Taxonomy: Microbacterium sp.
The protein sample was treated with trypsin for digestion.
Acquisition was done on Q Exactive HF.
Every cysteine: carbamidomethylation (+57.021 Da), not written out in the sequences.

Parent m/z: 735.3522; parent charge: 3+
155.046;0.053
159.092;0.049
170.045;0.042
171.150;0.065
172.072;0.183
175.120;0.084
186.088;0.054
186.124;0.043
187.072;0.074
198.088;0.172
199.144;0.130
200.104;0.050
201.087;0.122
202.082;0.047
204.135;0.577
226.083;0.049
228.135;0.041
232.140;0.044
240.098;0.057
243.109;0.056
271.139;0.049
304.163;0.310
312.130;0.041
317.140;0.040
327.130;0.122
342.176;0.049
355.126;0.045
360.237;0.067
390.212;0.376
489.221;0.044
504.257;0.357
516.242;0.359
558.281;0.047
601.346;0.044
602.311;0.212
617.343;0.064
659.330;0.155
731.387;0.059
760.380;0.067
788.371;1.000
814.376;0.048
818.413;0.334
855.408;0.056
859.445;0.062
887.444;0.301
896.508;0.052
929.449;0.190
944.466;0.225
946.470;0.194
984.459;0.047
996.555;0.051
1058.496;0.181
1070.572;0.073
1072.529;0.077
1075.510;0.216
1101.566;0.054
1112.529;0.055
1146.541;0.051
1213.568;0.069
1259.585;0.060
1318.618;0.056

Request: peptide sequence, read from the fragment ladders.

The precursor, m/z 735.3522 with charge state 3+, has neutral mass 2203.035 Da.

Stepping through the y ions from the C-terminus, beginning from water plus a proton (19.018):
y2 204.135: +185.117 = tentatively G + K, order unknown
y3 390.212: +186.077 = W
y4 504.257: +114.045 = N
y5 617.343: +113.086 = L/I
y6 731.387: +114.044 = N
y7 818.413: +87.026 = S
y8 946.470: +128.057 = Q
y9 1075.510: +129.040 = E
y10 1146.541: +71.031 = A
Delta (MH+ - last y): 1057.50 = an open gap

Reading from the N-terminal end, the b series starts at a proton (1.007):
b2 317.140: +316.133 = tentatively C(+57.02) + R, order unknown
b4 489.221: +172.081 = tentatively A + T, order unknown
b5 602.311: +113.090 = L/I
b6 659.330: +57.019 = G
b7 788.371: +129.041 = E
b8 887.444: +99.073 = V
b9 944.466: +57.022 = G
b10 1058.496: +114.030 = N

So far the sequence reads [316.133 Da][172.081 Da]LGEVGNAEQSNLNW[185.117 Da], with masses in place of the unread parts. L is written for L/I.

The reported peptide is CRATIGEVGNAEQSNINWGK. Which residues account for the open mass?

316.133 Da is C(cam)R, whose residues add up to 316.132.
172.081 Da is AT, whose residues add up to 172.085.
185.117 Da is GK, whose residues add up to 185.116.
The peptide's calculated mass is 2203.044 Da.

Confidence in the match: secure
What each peak is: 788.371 is b7, 204.135 is y2, 390.212 is y3, 504.257 is y4, 818.413 is y7, 887.444 is b8, 944.466 is b9, 1075.510 is y9, 602.311 is b5, 946.470 is y8, 929.449 is y8-NH3, 172.072 is int(GN), 1058.496 is b10, 659.330 is b6, 201.087 is int(AE), 187.072 is int(GE), 760.380 is a7, 617.343 is y5, 859.445 is a8, 731.387 is y6, 243.109 is int(GNA), 1112.529 is b11-NH3, 186.088 is int(NA), 1146.541 is y10, 159.092 is Imm-W, 342.176 is int(NIN), 271.139 is int(VGN), 202.082 is int(SN), 489.221 is b4, 186.124 is y2-H2O, 228.135 is int(NI), 317.140 is b2